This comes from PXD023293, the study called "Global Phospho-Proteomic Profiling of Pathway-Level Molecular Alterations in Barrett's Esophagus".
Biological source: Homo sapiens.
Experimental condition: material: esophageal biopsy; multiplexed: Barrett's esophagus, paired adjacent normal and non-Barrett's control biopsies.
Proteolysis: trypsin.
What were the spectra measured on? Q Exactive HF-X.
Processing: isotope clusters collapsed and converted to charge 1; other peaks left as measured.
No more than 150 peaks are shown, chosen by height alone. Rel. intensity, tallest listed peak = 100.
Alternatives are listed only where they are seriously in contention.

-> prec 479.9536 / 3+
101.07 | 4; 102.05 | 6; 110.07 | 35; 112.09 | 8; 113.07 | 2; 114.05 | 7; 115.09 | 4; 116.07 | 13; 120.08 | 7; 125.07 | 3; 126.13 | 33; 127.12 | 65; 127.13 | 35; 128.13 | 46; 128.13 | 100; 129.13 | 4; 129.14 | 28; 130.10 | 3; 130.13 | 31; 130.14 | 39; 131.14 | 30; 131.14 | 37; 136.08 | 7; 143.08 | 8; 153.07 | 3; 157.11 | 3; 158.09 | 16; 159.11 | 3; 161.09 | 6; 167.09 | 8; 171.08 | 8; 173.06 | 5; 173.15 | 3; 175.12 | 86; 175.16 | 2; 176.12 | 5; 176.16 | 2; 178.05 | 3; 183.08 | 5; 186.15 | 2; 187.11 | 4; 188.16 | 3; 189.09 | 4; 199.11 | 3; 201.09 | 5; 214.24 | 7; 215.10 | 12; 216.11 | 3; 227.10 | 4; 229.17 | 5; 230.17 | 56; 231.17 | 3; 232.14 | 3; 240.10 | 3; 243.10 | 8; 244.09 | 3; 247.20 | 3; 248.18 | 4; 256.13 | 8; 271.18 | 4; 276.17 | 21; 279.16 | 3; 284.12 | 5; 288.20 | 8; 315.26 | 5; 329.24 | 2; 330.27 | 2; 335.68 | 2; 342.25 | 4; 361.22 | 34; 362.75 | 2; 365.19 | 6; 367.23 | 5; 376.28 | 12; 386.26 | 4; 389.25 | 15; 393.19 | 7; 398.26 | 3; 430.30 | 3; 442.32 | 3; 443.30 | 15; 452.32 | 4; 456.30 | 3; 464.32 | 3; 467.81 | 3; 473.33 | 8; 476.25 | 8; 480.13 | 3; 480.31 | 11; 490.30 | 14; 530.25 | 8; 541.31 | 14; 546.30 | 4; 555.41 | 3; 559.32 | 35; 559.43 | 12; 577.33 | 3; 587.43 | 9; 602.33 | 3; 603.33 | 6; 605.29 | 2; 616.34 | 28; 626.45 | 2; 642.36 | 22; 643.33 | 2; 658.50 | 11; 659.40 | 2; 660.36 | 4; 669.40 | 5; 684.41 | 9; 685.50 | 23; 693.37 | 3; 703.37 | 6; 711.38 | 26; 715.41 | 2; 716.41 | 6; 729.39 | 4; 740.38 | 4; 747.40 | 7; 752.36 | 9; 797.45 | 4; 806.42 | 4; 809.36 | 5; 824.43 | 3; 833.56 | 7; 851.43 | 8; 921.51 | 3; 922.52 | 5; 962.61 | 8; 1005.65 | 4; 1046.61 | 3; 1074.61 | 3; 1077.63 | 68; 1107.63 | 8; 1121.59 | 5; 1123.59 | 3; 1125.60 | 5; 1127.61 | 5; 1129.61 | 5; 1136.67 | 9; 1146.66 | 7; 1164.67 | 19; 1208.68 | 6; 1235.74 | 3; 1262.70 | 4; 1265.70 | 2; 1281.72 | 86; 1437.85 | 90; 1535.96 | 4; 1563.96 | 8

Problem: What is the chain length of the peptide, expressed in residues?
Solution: 8 residues long.

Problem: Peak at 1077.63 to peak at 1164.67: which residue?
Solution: For a gap of 87.04, the match is serine (S), with residue mass 87.03.

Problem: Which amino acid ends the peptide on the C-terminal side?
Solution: The residue is arginine (R).

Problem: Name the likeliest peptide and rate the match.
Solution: [TMT6plex]-K[TMT6plex]VFEDSVR [0.99]

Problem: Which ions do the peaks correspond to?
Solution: E immonium at 102.05 | R-17 immonium at 112.09 | F immonium at 120.08 | reporter at 126.13 | reporter at 127.12 | reporter at 127.13 | reporter at 128.13 | reporter at 128.13 | reporter at 129.13 | reporter at 129.14 | reporter at 130.13 | reporter at 130.14 | reporter at 131.14 | reporter at 131.14 | y1-18 at 157.11 | y1-17 at 158.09 | y1 at 175.12 | y1 iso1 at 176.12 | cleaved tag at 230.17 | cleaved tag iso1 at 231.17 | y3 at 361.22 | y4 at 476.25 | a1 at 559.43 | b1 at 587.43 | y5 at 605.29 | a2 at 658.50 | y6 at 752.36 | b3 at 833.56 | y7 at 851.43 | b4 at 962.61 | b5 at 1077.63 | a6 at 1136.67 | b6-18 at 1146.66 | b6 at 1164.67 | precursor at 1437.85

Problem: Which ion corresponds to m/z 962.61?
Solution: At m/z 962.61: b4, corresponding to the first 4 residues (KVFE), charge 1+.

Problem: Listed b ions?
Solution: b1, b3, b4, b5 and b6.

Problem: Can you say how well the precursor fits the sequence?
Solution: Computed m/z 479.9537, giving -0.2 ppm error.

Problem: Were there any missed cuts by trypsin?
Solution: 1, after K1.